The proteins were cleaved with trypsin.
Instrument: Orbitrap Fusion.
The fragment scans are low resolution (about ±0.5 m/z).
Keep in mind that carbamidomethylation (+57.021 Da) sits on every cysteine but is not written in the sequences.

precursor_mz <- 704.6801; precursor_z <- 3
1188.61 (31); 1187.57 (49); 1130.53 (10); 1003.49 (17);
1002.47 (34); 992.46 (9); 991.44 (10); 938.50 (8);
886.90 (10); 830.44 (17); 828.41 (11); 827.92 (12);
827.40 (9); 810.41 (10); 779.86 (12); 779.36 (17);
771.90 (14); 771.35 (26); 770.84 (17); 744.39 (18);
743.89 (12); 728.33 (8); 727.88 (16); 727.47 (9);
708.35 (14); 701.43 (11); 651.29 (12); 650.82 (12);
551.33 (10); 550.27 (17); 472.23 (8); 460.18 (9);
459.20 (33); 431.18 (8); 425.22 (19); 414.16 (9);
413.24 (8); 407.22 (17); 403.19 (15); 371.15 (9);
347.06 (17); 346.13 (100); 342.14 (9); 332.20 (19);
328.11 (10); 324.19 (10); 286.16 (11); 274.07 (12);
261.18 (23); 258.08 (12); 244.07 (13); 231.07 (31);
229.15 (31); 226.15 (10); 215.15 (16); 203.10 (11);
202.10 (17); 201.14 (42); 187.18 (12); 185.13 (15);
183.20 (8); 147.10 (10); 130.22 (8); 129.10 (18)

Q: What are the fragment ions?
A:
  147.10 y1
  261.18 y2
  332.20 y3
  403.19 y4
  550.27 y5
  810.41 y7
  938.50 y8
  727.47 y14(2+)
  770.84 y15(2+)
  827.92 y16(2+)
  231.07 b2
  346.13 b3
  459.20 b4
  129.10 y1-H2O
  328.11 b3-H2O
  431.18 a4
  460.18 b4 13C

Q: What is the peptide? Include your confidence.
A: {"DDDLLSGGASQDKFIFAANK": "near certain, 99%"}

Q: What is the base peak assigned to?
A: For m/z 346.13, the assignment is b3: the first 3 residues (DDD), charge 1+.

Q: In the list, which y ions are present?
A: y1, y2, y3, y4, y5, y7, y8, y14, y15 and y16.

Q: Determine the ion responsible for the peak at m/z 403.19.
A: The peak at m/z 403.19 is assigned to y4, which represents the last 4 residues (AANK), charge 1+.